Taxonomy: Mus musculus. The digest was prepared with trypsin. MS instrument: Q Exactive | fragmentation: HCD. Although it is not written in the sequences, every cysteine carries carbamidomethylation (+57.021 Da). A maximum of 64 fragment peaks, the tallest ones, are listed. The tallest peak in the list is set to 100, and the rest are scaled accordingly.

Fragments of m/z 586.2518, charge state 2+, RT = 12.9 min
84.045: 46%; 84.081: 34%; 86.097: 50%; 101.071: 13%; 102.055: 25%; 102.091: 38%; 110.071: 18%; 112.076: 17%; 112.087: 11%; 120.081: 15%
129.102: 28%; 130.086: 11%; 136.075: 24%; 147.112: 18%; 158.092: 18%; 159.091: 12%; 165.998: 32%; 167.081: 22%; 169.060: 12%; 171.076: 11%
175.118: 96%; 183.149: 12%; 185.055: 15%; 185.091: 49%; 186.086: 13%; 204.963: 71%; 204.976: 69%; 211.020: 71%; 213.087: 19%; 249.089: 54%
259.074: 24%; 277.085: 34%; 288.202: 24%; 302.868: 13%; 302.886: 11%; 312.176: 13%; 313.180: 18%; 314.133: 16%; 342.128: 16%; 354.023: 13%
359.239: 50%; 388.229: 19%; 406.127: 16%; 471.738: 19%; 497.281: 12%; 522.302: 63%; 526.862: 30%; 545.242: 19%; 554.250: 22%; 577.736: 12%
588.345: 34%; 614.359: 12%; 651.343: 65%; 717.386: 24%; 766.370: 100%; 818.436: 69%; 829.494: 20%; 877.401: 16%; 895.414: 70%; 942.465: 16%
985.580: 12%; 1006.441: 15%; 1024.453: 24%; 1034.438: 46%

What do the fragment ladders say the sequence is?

Precursor record: m/z 586.2518 | charge 2+ | neutral mass 1170.489 Da.

Start at 19.018 (water plus a proton) and follow the y series from the C-terminus:
y1 175.118: +156.100 = R
y2 288.202: +113.084 = L/I
y3 359.239: +71.037 = A
y4 522.302: +163.063 = Y
y5 651.343: +129.041 = E
y6 766.370: +115.027 = D
y7 895.414: +129.044 = tentatively E
y8 1024.453: +129.039 = E
Remaining mass between the last y ion and MH+: 147.04 = M(+15.99)

We read the b series from the N-terminus, starting from a proton (1.007):
b2 277.085: +276.078 = a gap that fits E + M(+15.99) (order open)
b3 406.127: +129.042 = tentatively E

Sequence with mass gaps: M[Oxidation]E<129.042>DEYALR. L is written for L/I.

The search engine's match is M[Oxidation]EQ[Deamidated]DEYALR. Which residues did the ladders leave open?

129.042 Da is Q[Deamidated], whose residues add up to 129.043.
Whole peptide: calculated 1170.486 Da, measured 1170.489.

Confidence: confident
Peaks accounted for:
766.37 y6
175.12 y1
895.41 y7
651.34 y5
522.30 y4
249.09 a2
86.10 imm(L/I)
359.24 y3
84.05 imm(E-H2O)
277.09 b2
102.06 imm(E)
1024.45 y8
259.07 b2-H2O
136.08 imm(Y)
288.20 y2
554.25 parent-CH4SO++
213.09 b2-CH4SO
158.09 y1-NH3
342.13 b3-CH4SO
877.40 y7-H2O
406.13 b3
1006.44 y8-H2O
577.74 parent-NH3++
112.09 imm(R-NH3)